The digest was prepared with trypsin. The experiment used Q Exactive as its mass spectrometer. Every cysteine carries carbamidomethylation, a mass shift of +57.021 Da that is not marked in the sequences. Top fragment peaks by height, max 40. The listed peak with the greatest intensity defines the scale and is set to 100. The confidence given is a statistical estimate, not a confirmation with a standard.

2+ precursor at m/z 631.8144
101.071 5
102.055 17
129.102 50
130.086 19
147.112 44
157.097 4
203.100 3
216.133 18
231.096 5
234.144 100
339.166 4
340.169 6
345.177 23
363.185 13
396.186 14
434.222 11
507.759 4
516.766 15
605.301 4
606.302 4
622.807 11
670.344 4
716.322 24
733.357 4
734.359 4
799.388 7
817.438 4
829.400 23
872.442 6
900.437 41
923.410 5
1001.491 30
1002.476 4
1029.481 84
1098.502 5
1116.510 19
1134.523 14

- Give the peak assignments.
  147.112 -> y1 +K, 234.144 -> y2 +S, 363.185 -> y3 +E, 434.222 -> y4 +A, 516.766 -> y9²⁺, 231.096 -> b2 +TE, 716.322 -> b6, 829.400 -> b7 +L, 900.437 -> b8 +A, 1029.481 -> b9 +E, 1116.510 -> b10 +S, 129.102 -> y1-H2O, 130.086 -> y1-NH3, 216.133 -> y2-H2O, 345.177 -> y3-H2O, 507.759 -> y9-H2O²⁺, 1098.502 -> b10-H2O, 203.100 -> a2, 872.442 -> a8, 622.807 -> p-H2O²⁺, 102.055 -> immonium E

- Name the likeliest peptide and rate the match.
  TEERAELAESK, 0.99

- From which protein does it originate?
  Tropomyosin 3 (TPM3, F7GS35, Macaca mulatta), residues 180 to 190 (other genes whose proteins hold it: 3).

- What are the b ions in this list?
  b2, b6, b7, b8, b9 and b10.

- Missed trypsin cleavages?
  The peptide has 1, after R4.